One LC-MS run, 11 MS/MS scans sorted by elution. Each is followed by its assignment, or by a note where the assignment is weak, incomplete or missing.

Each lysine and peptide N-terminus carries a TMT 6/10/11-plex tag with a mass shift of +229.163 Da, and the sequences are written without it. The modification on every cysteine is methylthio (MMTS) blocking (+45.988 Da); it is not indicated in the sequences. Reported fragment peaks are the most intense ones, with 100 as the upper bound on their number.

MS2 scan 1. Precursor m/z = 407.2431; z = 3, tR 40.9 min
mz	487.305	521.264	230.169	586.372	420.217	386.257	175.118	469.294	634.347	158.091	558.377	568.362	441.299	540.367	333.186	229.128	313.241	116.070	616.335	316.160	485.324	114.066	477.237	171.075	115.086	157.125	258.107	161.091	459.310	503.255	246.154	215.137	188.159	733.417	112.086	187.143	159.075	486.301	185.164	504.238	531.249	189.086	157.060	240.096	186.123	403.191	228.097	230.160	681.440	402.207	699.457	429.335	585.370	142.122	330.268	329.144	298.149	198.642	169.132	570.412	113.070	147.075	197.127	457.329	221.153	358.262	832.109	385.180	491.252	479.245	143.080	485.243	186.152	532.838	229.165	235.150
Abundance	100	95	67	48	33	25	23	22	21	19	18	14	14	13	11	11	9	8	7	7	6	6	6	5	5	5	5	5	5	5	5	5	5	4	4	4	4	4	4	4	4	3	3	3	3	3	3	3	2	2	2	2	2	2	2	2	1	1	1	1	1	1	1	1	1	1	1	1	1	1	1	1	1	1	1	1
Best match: none found
Observed mass: 1218.707 Da

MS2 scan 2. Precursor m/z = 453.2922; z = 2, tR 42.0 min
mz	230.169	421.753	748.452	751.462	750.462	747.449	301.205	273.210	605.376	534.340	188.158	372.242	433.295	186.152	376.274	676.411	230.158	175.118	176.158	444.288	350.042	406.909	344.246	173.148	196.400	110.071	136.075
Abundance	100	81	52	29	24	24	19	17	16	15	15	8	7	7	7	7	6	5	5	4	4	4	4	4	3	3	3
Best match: unknown
Observed mass: 904.570 Da

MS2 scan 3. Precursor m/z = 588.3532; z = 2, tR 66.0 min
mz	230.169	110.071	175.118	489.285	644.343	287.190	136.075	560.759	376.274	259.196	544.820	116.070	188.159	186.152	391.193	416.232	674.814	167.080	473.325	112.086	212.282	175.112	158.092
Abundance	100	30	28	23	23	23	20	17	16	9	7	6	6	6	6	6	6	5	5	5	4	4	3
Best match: no reliable match
Observed mass: 1174.692 Da

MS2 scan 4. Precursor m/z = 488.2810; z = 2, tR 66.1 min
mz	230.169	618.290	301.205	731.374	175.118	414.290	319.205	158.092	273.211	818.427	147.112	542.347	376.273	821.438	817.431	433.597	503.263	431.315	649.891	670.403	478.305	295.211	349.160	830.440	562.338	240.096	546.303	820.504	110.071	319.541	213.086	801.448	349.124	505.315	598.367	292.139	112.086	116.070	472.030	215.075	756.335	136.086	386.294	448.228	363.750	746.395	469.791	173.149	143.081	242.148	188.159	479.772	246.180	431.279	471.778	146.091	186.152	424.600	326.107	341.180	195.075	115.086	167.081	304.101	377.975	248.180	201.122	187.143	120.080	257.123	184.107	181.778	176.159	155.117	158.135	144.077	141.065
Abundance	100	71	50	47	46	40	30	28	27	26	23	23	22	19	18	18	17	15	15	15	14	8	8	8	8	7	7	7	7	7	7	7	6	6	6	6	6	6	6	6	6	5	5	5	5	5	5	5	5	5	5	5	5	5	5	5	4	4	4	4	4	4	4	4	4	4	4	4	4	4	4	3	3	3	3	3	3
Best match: unassigned
Observed mass: 974.547 Da

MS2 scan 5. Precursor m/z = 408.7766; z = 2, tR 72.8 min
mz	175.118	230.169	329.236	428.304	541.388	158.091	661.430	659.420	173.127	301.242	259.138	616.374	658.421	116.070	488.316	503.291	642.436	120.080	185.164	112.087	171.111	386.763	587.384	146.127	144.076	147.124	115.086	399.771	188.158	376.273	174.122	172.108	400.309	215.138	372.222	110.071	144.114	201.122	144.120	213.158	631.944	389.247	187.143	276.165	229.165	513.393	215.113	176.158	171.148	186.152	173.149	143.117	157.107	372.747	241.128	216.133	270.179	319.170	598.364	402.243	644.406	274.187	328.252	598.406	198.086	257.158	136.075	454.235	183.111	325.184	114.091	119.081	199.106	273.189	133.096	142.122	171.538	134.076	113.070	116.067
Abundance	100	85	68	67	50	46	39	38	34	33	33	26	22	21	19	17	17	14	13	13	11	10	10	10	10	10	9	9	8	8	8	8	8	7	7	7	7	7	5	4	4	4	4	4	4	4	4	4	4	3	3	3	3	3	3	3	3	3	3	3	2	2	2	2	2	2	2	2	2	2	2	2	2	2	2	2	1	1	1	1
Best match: none found
Observed mass: 815.539 Da

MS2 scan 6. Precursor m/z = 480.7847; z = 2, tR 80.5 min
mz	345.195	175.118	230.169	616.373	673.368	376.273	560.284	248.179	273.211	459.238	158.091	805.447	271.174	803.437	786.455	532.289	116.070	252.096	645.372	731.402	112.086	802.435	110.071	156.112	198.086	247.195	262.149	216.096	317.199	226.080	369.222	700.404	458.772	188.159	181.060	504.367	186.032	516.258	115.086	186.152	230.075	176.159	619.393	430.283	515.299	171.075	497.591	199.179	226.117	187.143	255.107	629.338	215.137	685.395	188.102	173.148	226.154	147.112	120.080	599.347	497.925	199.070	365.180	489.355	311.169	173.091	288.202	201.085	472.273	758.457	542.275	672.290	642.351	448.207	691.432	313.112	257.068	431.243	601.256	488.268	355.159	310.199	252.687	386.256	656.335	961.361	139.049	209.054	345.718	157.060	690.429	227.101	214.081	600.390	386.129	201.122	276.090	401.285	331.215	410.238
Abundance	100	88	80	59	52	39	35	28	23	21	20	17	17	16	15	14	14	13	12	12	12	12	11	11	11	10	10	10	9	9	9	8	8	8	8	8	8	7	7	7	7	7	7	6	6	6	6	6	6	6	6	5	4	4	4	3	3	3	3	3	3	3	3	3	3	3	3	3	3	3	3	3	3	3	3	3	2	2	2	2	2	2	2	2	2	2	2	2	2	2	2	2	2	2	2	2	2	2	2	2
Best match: no confident match
Observed mass: 959.555 Da

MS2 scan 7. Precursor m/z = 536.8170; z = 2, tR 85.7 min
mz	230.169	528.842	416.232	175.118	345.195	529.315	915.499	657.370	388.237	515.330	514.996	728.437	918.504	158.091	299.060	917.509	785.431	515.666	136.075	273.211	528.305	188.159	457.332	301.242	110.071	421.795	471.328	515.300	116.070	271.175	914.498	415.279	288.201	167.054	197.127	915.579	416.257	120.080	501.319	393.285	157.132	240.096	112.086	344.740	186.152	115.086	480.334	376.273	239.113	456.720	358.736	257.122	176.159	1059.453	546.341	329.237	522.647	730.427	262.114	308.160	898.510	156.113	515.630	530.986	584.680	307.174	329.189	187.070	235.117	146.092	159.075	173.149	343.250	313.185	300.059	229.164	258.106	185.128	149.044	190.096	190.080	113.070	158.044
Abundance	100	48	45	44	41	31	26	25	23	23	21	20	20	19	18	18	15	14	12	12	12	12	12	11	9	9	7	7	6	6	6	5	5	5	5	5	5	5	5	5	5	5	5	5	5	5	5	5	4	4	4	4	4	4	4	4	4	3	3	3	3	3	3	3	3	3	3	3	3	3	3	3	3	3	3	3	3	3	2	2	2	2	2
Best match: DAIQQLR
Probability: 0.70
Next best: anything else (0.30)
Observed mass: 1071.619 Da
Labelled peaks: 112.086 (Imm-R-NH3) | 158.091 (y1-NH3) | 175.118 (y1) | 230.169 (tag ion) | 271.175 (y2-NH3) | 288.201 (y2) | 313.185 (AIQ internal) | 345.195 (b1) | 388.237 (a2) | 416.232 (b2) | 416.257 (y3) | 501.319 (a3) | 528.305 (parent-NH3++) | 529.315 (b3) | 657.370 (b4) | 728.437 (y6) | 785.431 (b5) | 898.510 (b6)

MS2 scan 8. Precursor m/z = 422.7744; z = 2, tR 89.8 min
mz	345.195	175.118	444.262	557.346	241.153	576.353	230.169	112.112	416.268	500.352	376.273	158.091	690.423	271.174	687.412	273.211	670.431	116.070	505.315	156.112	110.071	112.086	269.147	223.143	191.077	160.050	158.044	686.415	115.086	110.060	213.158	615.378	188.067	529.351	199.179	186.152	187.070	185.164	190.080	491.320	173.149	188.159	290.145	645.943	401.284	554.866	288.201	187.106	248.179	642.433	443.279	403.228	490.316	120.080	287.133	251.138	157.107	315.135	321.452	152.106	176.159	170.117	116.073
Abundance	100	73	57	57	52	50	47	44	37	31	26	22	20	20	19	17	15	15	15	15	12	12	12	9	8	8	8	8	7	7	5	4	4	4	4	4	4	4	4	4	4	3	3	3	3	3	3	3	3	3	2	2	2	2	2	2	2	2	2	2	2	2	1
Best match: not identified
Observed mass: 843.534 Da

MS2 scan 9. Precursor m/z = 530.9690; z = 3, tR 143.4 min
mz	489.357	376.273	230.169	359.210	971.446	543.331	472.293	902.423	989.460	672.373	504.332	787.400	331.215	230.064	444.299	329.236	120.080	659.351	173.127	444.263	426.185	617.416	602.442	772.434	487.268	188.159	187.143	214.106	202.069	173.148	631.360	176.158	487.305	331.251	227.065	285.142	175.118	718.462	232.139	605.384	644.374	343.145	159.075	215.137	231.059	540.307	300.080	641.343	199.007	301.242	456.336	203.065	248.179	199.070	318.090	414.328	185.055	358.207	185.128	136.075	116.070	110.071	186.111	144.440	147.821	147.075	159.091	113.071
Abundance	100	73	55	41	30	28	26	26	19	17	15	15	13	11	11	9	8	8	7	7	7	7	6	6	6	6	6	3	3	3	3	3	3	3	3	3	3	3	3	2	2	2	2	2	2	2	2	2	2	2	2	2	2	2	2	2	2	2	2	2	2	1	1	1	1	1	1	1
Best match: not identified
Observed mass: 1589.885 Da

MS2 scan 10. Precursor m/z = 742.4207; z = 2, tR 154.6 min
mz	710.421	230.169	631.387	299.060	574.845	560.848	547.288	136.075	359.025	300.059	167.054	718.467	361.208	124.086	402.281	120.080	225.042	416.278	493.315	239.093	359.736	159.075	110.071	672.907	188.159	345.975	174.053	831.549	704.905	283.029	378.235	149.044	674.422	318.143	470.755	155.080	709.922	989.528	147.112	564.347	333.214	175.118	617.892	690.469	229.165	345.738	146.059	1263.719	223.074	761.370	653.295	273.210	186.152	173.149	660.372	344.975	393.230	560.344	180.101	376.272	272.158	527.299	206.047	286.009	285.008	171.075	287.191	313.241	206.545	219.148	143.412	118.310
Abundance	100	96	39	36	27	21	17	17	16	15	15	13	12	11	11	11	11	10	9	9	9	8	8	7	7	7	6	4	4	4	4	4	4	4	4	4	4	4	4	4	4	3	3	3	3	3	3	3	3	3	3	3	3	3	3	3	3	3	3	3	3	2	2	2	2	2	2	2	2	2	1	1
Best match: MKLPGYLM[Oxidation]G
Probability: 0.85
Next best: anything else (0.15)
Formula: C62[13C]8H116N12[15N]2O16S2
Monoisotopic mass: 1482.8344 Da
Protein: Oligosaccharyltransferase complex subunit OSTC (Ostc, Q78XF5)
Observed mass: 1482.827 Da
Labelled peaks: 136.075 (Imm-Y) | 159.075 (y2-CH4SO) | 223.074 (y2) | 230.169 (tag ion) | 272.158 (y3-CH4SO) | 318.143 (PGY internal) | 333.214 (a1) | 361.208 (b1) | 493.315 (b5++) | 574.845 (b6++) | 631.387 (b7++) | 653.295 (y6) | 690.469 (a2) | 704.905 (b8++) | 710.421 (parent-CH4SO++) | 718.467 (b2) | 831.549 (b3)

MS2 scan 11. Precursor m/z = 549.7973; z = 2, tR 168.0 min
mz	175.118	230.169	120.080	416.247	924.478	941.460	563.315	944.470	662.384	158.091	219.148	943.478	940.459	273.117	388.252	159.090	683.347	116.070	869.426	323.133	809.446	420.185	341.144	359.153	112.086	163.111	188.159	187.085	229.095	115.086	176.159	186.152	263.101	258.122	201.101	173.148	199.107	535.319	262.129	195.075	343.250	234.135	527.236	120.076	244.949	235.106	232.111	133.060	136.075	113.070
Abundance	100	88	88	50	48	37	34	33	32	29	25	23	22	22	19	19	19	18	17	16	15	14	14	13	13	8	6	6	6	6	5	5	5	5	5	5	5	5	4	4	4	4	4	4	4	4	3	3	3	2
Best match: unassigned
Observed mass: 1097.580 Da

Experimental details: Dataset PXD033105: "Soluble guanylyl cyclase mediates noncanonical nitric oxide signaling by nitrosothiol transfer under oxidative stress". Species in the dataset: Mus musculus and Rattus norvegicus. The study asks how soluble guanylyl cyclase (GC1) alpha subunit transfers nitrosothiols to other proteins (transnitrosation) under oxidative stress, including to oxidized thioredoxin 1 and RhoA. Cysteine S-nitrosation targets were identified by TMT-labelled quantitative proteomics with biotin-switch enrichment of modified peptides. Proteolysis: trypsin. Analysis was carried out on Q Exactive HF.